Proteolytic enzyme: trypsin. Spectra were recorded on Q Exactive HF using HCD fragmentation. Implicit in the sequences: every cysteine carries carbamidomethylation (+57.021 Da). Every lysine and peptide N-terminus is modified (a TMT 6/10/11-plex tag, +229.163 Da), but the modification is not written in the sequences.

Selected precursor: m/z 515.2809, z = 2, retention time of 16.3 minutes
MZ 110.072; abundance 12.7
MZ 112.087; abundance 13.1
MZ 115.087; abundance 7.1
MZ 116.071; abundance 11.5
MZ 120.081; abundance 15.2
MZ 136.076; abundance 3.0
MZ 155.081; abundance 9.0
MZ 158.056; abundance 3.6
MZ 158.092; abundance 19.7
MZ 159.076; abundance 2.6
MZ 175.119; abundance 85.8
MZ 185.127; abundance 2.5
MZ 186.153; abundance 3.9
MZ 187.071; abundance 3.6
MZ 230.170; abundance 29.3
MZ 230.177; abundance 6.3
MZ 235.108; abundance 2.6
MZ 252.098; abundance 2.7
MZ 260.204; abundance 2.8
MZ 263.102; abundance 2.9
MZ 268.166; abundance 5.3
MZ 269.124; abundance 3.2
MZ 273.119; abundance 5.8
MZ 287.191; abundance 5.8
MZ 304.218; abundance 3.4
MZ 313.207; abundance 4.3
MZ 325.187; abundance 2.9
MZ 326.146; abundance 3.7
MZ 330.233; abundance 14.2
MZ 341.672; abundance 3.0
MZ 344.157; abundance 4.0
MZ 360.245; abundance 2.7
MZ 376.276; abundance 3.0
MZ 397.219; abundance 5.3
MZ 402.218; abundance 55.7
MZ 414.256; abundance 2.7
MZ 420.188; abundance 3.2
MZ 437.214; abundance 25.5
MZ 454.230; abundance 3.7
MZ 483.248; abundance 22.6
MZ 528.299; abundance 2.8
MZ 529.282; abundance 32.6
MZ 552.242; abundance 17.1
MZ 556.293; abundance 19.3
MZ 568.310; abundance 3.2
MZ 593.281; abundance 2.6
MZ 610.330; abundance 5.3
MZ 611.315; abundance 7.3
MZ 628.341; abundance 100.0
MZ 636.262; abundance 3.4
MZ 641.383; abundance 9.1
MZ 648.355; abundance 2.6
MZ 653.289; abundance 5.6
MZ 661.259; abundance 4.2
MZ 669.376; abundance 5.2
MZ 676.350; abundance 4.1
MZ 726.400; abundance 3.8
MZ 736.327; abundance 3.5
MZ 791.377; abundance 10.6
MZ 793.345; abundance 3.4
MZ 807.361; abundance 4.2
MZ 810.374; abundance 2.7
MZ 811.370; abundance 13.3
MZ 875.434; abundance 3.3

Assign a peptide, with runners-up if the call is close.
GDPGLGER
Assignment confidence: 0.99
Could also be: none

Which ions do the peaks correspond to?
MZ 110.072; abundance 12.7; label unknown
MZ 112.087; abundance 13.1; label imm. R-NH3
MZ 115.087; abundance 7.1; label unknown
MZ 116.071; abundance 11.5; label unknown
MZ 120.081; abundance 15.2; label unknown
MZ 136.076; abundance 3.0; label unknown
MZ 155.081; abundance 9.0; label int(PG)
MZ 158.056; abundance 3.6; label unknown
MZ 158.092; abundance 19.7; label y1-NH3
MZ 159.076; abundance 2.6; label int(GE-CO)
MZ 175.119; abundance 85.8; label y1
MZ 185.127; abundance 2.5; label unknown
MZ 186.153; abundance 3.9; label unknown
MZ 187.071; abundance 3.6; label int(GE)
MZ 230.170; abundance 29.3; label cleaved tag
MZ 230.177; abundance 6.3; label unknown
MZ 235.108; abundance 2.6; label unknown
MZ 252.098; abundance 2.7; label unknown
MZ 260.204; abundance 2.8; label unknown
MZ 263.102; abundance 2.9; label unknown
MZ 268.166; abundance 5.3; label int(PGL)
MZ 269.124; abundance 3.2; label unknown
MZ 273.119; abundance 5.8; label unknown
MZ 287.191; abundance 5.8; label b1
MZ 304.218; abundance 3.4; label unknown
MZ 313.207; abundance 4.3; label unknown
MZ 325.187; abundance 2.9; label int(PGLG)
MZ 326.146; abundance 3.7; label unknown
MZ 330.233; abundance 14.2; label unknown
MZ 341.672; abundance 3.0; label unknown
MZ 344.157; abundance 4.0; label y3-NH3
MZ 360.245; abundance 2.7; label unknown
MZ 376.276; abundance 3.0; label unknown
MZ 397.219; abundance 5.3; label unknown
MZ 402.218; abundance 55.7; label b2
MZ 414.256; abundance 2.7; label unknown
MZ 420.188; abundance 3.2; label unknown
MZ 437.214; abundance 25.5; label unknown
MZ 454.230; abundance 3.7; label int(PGLGE)
MZ 483.248; abundance 22.6; label unknown
MZ 528.299; abundance 2.8; label a4
MZ 529.282; abundance 32.6; label unknown
MZ 552.242; abundance 17.1; label unknown
MZ 556.293; abundance 19.3; label b4
MZ 568.310; abundance 3.2; label unknown
MZ 593.281; abundance 2.6; label unknown
MZ 610.330; abundance 5.3; label y6-H2O
MZ 611.315; abundance 7.3; label y6-NH3
MZ 628.341; abundance 100.0; label y6
MZ 636.262; abundance 3.4; label unknown
MZ 641.383; abundance 9.1; label a5
MZ 648.355; abundance 2.6; label unknown
MZ 653.289; abundance 5.6; label unknown
MZ 661.259; abundance 4.2; label unknown
MZ 669.376; abundance 5.2; label b5
MZ 676.350; abundance 4.1; label unknown
MZ 726.400; abundance 3.8; label b6
MZ 736.327; abundance 3.5; label unknown
MZ 791.377; abundance 10.6; label unknown
MZ 793.345; abundance 3.4; label unknown
MZ 807.361; abundance 4.2; label unknown
MZ 810.374; abundance 2.7; label unknown
MZ 811.370; abundance 13.3; label unknown
MZ 875.434; abundance 3.3; label unknown

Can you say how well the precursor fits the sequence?
Calculated m/z: 515.2800; error: +1.8 ppm.

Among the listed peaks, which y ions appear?
y1 and y6.

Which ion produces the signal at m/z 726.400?
Ion: b6. m/z: 726.400. Corresponds to the first 6 residues (GDPGLG), charge 1+.

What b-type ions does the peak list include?
b1, b2, b4, b5 and b6.